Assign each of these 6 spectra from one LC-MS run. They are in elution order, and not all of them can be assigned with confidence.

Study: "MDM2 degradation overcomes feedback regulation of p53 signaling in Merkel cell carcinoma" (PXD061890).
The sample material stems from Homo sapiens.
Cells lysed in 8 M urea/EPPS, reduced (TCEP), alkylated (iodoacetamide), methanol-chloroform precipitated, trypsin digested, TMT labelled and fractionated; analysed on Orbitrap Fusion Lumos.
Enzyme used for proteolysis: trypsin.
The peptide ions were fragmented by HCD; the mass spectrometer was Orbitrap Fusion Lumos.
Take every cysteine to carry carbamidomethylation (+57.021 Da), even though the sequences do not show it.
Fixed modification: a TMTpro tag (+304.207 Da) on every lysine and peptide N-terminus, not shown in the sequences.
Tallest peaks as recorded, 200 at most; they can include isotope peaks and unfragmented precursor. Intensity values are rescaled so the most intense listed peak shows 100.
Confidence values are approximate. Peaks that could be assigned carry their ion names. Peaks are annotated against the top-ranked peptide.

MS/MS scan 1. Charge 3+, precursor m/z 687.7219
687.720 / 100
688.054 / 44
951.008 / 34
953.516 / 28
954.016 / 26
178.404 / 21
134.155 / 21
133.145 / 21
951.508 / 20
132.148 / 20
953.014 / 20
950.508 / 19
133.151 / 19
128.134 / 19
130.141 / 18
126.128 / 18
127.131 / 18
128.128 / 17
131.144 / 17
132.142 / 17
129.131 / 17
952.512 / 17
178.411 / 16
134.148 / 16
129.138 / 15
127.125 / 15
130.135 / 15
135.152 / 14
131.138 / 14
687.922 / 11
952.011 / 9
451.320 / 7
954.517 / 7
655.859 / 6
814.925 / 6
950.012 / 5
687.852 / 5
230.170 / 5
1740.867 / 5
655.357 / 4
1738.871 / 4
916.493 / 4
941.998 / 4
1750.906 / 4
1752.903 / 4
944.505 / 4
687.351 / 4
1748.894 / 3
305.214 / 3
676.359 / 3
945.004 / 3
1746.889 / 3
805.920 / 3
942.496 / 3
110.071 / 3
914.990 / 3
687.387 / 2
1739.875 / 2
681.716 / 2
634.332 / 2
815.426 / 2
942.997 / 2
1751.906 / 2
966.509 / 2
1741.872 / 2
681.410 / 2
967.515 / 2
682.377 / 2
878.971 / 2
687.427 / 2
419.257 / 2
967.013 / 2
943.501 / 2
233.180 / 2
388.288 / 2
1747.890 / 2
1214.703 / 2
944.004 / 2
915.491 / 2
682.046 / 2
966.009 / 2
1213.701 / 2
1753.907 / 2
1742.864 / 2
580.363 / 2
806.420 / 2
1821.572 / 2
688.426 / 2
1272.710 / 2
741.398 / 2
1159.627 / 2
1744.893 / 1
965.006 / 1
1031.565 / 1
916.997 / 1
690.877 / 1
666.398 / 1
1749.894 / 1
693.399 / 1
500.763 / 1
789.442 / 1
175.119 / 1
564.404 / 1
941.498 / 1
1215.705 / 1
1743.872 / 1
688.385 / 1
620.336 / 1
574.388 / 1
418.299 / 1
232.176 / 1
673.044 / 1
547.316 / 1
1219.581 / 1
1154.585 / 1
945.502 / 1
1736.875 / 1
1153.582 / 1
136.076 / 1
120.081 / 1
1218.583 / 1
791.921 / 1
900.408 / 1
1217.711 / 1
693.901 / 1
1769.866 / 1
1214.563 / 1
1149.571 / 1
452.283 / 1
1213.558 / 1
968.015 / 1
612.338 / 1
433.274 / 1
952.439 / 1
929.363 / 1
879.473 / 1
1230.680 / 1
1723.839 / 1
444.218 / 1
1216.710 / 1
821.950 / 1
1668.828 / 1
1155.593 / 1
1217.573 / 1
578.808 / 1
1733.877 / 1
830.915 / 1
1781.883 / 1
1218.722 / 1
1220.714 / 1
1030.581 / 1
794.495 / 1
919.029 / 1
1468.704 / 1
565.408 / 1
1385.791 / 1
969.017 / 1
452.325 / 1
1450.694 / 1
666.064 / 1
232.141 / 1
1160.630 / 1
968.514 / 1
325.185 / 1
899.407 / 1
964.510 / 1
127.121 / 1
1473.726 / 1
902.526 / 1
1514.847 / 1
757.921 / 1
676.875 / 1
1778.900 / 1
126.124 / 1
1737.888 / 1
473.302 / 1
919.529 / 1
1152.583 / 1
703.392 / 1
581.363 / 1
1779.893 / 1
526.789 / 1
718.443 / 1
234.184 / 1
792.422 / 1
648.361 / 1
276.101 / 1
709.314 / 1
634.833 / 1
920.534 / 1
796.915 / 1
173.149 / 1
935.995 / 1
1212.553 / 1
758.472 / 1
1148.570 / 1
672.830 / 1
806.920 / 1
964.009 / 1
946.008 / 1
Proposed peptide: unidentified

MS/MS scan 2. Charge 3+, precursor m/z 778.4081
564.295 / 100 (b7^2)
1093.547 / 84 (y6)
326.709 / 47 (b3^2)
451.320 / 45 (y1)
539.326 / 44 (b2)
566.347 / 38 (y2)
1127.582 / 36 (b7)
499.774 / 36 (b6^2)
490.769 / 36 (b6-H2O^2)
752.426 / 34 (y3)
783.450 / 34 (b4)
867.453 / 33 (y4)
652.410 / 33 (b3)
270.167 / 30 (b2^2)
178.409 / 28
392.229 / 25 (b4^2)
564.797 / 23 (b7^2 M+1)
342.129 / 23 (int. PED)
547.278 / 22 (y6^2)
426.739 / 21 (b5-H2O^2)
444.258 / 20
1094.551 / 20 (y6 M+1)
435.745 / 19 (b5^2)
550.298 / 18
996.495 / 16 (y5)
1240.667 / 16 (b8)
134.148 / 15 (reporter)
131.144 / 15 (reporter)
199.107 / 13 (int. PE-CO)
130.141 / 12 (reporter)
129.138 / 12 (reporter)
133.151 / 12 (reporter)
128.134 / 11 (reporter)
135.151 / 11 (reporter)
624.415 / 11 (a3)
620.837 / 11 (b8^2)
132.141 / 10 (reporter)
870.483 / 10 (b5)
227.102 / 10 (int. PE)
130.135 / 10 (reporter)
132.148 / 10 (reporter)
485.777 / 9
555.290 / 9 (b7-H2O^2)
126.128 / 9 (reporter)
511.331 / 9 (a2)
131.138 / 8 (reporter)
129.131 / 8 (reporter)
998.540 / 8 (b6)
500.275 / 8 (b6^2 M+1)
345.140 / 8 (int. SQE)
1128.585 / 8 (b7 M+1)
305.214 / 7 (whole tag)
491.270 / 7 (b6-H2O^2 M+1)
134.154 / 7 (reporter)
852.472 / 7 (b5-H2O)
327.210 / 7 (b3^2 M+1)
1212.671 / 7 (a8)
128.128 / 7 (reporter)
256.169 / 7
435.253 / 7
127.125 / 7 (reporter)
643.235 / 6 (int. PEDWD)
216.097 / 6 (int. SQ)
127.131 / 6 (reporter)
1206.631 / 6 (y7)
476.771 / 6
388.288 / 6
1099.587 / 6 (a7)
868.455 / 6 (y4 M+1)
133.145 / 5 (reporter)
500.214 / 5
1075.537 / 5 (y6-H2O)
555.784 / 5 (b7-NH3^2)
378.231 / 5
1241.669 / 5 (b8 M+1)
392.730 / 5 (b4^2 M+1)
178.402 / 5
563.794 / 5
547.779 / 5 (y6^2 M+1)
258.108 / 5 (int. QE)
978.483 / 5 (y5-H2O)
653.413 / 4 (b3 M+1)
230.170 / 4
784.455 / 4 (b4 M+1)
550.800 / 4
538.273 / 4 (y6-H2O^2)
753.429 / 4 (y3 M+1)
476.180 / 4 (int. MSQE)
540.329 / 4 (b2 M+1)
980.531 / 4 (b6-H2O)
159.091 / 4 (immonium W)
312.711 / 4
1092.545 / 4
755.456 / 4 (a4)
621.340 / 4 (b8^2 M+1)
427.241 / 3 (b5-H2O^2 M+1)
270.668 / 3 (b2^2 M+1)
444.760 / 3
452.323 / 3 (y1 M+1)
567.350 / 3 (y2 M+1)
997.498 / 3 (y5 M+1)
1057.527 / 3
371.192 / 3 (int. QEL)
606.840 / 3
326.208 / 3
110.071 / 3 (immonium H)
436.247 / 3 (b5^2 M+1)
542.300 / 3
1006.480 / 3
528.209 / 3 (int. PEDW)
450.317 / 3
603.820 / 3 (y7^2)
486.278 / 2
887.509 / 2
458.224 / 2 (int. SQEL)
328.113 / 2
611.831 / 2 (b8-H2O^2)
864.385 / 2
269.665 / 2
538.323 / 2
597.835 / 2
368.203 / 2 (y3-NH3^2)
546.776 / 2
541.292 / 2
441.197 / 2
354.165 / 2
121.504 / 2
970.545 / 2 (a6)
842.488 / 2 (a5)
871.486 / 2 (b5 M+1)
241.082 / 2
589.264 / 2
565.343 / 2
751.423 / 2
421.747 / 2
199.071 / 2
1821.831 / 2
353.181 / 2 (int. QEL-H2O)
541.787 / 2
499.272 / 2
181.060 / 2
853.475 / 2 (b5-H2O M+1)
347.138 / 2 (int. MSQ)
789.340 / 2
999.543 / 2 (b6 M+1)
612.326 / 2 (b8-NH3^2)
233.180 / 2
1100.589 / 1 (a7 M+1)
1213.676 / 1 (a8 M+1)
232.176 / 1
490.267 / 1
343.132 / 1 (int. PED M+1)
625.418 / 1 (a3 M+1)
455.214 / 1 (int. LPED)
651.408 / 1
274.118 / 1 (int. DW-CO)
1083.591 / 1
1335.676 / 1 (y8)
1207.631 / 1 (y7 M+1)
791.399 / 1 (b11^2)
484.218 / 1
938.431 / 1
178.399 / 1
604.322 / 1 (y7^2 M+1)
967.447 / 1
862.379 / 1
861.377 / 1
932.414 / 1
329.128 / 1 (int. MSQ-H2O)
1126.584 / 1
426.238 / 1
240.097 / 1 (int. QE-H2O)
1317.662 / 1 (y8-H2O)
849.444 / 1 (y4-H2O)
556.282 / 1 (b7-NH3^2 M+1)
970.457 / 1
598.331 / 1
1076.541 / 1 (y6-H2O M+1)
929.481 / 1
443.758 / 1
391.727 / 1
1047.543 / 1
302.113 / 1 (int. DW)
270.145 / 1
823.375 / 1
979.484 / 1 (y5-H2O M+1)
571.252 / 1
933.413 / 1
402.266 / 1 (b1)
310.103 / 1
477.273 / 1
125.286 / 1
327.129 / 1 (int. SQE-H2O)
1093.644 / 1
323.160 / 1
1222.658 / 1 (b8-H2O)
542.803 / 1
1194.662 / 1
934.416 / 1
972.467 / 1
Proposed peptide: PHLMSQELPEDWDK, probability 99%
Calculated mass: 2332.2019 Da
Protein: Protein disulfide-isomerase (P4HB, P07237)

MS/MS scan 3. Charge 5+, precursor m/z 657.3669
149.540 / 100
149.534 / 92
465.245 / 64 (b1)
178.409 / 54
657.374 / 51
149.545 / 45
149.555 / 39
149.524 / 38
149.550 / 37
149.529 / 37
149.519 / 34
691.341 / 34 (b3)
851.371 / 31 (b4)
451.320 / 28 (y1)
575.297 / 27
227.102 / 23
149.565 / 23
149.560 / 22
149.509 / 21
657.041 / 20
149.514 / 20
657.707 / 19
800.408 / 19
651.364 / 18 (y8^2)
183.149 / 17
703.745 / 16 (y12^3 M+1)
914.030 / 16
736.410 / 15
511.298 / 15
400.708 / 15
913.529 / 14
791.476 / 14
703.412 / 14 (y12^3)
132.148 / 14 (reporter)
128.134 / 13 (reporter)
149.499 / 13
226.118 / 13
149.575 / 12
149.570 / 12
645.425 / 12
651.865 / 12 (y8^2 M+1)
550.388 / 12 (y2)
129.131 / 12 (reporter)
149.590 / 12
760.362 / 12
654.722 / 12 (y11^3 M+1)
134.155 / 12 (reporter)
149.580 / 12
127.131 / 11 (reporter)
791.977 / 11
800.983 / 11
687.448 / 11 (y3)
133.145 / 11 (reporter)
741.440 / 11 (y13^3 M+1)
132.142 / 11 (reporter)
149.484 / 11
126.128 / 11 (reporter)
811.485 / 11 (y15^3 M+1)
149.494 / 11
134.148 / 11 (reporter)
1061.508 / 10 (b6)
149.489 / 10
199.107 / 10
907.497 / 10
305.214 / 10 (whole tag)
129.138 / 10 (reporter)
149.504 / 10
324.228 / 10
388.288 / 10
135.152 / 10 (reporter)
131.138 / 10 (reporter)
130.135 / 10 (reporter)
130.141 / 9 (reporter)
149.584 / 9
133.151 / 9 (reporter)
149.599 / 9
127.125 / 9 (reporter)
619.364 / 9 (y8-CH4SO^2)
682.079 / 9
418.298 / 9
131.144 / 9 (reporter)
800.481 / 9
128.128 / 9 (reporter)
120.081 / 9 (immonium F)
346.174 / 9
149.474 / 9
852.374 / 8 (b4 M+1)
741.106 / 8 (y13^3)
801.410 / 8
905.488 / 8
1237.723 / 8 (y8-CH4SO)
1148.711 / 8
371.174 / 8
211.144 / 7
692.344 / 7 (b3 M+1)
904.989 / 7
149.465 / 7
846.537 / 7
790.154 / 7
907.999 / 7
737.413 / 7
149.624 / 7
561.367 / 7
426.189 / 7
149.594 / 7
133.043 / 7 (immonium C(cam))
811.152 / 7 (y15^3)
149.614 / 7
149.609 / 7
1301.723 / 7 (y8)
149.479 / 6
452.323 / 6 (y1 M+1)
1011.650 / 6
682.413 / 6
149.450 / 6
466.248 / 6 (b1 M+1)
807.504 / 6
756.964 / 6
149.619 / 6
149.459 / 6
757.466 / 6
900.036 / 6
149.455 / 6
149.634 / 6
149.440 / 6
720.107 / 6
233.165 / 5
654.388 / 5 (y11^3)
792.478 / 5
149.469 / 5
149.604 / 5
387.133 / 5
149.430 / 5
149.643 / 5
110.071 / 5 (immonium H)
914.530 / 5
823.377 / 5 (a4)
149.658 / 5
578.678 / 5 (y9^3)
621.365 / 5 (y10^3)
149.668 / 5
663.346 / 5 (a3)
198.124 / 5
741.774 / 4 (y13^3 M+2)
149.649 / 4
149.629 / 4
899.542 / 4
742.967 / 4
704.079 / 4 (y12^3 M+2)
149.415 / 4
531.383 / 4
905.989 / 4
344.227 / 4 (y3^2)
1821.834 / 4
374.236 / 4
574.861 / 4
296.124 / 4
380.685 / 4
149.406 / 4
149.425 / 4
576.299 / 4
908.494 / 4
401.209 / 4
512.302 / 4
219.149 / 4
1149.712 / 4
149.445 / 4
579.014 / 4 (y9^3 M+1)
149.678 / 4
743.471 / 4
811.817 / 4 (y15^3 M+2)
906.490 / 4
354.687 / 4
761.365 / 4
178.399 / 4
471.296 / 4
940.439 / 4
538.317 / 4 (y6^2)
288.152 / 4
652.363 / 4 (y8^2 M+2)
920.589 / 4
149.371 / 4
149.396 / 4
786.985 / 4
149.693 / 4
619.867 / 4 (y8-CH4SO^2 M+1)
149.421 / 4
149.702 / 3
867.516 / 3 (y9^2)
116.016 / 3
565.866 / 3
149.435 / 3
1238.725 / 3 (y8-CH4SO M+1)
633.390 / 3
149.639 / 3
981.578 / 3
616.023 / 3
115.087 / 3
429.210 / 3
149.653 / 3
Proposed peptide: CPECPLLFVQKPELM[Oxidation]QHVK with an M+1 precursor, probability 98%
Calculated mass: 3280.7956 Da
Protein: Zinc finger protein 592 (ZNF592, Q92610)

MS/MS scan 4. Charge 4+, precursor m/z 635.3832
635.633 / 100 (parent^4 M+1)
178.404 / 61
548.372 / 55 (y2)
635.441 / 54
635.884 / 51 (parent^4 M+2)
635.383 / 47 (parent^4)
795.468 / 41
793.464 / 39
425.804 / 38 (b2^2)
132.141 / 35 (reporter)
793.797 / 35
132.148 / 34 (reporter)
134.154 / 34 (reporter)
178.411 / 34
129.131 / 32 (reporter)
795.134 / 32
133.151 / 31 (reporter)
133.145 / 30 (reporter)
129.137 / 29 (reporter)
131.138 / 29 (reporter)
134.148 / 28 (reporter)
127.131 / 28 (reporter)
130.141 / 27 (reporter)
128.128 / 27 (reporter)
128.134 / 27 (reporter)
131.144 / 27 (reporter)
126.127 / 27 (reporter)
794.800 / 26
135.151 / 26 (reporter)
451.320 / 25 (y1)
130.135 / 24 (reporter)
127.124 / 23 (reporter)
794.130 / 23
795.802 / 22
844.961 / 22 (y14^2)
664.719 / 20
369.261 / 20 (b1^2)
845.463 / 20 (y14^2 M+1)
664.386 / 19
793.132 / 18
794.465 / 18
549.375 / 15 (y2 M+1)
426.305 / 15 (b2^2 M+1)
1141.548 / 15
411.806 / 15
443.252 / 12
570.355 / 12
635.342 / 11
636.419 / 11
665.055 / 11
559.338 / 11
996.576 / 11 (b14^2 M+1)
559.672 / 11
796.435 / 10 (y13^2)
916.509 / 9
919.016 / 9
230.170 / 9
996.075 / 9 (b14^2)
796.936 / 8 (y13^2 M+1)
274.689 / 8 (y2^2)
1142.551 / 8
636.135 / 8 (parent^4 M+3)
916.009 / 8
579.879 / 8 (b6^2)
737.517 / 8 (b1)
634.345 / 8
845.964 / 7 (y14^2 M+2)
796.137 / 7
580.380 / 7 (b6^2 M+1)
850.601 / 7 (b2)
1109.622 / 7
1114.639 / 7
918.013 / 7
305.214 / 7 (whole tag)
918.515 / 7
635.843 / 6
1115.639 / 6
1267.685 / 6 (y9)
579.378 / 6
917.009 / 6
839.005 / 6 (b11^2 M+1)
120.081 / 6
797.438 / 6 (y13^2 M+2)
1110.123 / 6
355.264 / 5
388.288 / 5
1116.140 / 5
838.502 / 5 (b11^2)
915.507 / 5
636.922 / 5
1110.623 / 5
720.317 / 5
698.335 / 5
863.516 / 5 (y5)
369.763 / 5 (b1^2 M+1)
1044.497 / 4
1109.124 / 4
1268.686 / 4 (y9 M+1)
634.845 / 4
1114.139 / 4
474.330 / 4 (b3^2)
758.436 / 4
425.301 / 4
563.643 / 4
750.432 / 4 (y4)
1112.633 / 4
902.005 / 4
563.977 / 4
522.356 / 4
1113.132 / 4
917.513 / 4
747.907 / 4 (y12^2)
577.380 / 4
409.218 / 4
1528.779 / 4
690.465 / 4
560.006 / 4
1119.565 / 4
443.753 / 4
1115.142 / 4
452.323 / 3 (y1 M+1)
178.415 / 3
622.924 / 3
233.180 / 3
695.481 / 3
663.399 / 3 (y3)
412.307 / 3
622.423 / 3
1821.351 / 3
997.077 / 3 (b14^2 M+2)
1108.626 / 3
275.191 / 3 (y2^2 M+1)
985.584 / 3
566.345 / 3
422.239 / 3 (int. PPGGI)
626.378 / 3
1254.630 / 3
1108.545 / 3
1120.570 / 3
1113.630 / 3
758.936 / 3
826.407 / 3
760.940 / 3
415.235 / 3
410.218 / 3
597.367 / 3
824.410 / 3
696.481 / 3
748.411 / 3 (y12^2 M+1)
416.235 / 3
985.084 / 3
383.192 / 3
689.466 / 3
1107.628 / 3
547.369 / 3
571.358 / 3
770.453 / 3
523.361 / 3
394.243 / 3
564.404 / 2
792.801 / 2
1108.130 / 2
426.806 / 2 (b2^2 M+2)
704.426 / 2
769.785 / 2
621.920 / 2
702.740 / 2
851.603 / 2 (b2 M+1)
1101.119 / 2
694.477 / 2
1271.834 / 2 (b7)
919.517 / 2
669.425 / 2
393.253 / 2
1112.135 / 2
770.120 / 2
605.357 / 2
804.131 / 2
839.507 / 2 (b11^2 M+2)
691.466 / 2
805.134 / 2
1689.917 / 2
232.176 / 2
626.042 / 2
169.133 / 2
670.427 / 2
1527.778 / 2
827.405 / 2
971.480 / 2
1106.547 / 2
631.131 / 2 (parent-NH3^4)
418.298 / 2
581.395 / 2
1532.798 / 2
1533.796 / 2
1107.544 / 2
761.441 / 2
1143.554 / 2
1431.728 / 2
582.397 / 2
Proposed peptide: KLPPGGIPGIDLSDPK + a sodium ion in place of a proton (+21.982 Da) (site open), probability 45%; else KLPPGGLPGIDLSDPK + a sodium ion in place of a proton (+21.982 Da) (site open), probability 45%

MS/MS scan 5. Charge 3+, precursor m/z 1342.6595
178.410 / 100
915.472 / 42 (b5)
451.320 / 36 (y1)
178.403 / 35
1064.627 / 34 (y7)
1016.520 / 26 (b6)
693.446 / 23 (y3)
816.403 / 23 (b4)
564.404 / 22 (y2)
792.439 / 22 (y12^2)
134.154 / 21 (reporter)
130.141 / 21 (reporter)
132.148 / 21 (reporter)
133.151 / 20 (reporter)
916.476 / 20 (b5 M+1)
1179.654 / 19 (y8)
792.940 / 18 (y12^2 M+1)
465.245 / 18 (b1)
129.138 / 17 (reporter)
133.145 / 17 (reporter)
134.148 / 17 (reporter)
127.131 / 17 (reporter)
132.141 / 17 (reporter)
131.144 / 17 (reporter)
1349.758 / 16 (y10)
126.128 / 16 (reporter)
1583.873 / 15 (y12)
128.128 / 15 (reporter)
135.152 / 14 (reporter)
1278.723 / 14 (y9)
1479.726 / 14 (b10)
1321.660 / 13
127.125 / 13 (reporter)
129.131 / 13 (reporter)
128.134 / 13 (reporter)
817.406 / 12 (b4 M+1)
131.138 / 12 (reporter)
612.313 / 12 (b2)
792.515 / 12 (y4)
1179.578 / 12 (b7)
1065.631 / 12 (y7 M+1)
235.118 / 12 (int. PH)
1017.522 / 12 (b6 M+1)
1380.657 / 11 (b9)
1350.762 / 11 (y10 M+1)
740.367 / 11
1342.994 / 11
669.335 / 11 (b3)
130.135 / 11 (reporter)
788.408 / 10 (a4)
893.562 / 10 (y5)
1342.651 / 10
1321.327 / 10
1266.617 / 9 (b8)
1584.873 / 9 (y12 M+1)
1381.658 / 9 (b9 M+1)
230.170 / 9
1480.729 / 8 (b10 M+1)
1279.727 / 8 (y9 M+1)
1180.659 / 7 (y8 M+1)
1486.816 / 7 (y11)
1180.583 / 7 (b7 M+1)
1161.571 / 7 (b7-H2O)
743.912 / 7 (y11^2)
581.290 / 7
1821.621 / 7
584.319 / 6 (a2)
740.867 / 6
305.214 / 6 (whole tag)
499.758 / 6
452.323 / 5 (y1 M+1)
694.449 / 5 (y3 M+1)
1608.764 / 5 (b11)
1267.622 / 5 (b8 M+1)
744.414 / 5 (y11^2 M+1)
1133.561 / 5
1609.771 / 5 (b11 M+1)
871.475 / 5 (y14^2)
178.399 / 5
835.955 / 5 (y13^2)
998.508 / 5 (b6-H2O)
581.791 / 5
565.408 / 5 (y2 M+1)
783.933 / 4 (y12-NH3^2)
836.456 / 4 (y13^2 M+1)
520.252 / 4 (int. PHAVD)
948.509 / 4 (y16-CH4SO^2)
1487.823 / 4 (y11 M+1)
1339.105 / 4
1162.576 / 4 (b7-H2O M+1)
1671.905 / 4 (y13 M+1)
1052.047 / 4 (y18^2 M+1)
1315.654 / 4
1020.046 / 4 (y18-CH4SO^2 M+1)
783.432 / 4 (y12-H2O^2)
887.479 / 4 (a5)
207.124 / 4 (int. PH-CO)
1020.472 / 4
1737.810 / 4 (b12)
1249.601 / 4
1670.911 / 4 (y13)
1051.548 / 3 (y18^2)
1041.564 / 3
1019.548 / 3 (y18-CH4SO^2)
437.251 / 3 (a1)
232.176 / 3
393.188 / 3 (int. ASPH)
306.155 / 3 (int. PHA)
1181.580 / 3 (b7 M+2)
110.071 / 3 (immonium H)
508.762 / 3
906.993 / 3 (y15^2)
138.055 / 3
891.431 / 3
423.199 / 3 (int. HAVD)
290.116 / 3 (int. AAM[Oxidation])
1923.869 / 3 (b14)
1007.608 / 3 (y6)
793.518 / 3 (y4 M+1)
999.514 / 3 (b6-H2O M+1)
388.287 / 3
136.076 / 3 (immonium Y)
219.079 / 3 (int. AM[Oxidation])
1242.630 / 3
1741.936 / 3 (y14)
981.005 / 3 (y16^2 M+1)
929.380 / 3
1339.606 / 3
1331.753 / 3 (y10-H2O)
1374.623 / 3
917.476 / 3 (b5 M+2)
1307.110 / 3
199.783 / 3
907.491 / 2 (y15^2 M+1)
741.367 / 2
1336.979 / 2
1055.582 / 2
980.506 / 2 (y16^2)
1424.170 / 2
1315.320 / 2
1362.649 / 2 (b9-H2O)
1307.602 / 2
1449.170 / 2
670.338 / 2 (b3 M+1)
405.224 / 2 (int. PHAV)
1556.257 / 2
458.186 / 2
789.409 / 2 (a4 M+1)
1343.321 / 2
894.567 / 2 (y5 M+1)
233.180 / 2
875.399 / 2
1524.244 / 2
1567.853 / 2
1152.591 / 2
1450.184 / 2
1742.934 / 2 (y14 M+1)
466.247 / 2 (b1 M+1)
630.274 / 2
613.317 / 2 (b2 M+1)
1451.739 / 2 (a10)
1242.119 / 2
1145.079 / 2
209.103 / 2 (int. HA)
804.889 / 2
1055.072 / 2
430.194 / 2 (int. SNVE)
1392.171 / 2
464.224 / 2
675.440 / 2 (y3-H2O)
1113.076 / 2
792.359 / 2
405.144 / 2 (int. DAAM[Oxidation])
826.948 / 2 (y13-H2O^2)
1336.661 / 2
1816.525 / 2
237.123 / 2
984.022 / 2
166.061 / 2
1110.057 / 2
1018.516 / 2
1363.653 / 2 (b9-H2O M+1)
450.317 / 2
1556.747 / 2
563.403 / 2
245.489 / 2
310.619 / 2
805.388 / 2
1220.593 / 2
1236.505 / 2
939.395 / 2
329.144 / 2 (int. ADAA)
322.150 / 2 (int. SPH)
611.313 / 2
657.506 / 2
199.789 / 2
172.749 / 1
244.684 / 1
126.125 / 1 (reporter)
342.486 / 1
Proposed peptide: CFGFVTYSNVEEADAAM[Oxidation]AASPHAVDGNTVELK with an M+1 precursor, probability 99%
Calculated mass: 4023.9480 Da
Protein: Heterogeneous nuclear ribonucleoprotein A0 (HNRNPA0, Q13151)

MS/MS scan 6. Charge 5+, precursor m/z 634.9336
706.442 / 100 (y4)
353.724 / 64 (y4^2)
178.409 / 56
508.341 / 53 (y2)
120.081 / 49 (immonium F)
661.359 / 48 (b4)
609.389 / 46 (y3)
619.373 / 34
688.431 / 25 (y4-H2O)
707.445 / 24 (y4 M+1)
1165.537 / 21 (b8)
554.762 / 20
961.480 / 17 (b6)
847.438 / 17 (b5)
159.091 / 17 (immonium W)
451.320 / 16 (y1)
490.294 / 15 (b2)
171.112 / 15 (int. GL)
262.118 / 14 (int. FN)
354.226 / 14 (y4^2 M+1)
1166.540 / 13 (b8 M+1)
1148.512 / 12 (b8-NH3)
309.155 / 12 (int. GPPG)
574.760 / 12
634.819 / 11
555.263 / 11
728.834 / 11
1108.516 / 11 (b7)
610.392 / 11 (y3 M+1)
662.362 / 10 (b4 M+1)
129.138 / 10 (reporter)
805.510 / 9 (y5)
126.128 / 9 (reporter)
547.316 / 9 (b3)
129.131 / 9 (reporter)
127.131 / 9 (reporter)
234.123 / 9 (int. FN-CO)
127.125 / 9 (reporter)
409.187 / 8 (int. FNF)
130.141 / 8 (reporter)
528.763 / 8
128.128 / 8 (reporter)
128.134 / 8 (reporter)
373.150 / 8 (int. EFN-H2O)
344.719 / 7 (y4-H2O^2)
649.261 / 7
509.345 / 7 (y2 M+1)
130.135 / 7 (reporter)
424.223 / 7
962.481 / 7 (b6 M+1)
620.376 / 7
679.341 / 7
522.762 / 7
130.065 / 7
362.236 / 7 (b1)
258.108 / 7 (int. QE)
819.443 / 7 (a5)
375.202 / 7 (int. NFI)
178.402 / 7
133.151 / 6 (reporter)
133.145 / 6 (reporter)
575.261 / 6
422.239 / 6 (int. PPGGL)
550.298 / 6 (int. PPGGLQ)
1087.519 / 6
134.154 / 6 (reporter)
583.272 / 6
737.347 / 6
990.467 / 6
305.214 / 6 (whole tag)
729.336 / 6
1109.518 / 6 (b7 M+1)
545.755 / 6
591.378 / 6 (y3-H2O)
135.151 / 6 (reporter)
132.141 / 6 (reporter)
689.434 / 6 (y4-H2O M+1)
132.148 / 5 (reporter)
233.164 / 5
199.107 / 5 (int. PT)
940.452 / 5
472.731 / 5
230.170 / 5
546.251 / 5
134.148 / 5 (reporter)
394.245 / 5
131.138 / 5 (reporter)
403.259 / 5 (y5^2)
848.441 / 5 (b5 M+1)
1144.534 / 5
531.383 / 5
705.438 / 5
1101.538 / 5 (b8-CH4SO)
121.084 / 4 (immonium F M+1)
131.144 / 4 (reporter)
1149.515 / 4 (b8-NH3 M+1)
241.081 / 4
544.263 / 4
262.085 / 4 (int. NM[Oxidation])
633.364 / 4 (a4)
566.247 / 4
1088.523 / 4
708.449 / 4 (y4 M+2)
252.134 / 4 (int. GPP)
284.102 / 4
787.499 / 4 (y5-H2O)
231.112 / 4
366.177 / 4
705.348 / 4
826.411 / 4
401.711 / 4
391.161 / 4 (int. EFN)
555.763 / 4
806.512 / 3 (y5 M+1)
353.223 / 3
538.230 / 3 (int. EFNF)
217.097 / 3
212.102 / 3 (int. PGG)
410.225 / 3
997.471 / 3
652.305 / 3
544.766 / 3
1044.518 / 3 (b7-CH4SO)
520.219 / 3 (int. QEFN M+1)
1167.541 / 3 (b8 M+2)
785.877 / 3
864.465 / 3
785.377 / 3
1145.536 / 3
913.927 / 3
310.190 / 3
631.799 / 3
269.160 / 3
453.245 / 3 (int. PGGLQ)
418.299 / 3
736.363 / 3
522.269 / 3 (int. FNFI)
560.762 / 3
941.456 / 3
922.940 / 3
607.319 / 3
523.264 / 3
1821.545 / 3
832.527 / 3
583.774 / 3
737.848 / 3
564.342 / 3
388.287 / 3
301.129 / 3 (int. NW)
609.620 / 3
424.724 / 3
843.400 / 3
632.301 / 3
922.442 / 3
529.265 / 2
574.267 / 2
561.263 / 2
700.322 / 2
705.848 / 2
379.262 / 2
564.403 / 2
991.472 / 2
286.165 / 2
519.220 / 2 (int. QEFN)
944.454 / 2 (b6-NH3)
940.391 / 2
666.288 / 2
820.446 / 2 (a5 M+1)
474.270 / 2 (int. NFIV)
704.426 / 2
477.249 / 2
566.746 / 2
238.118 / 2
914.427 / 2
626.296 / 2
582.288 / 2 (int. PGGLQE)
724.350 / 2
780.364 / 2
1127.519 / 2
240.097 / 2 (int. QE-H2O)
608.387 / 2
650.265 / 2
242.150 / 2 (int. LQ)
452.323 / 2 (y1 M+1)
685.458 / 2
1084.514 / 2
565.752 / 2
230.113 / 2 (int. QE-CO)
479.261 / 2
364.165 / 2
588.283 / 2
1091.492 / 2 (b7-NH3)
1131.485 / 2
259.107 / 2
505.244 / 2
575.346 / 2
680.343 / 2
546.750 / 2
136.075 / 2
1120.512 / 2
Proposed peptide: GQGNWNM[Oxidation]GPPGGLQEFNFIVPTGK with an M+1 precursor, probability 95%
Calculated mass: 3168.6312 Da
Protein: Far upstream element-binding protein 1 (FUBP1, Q96AE4)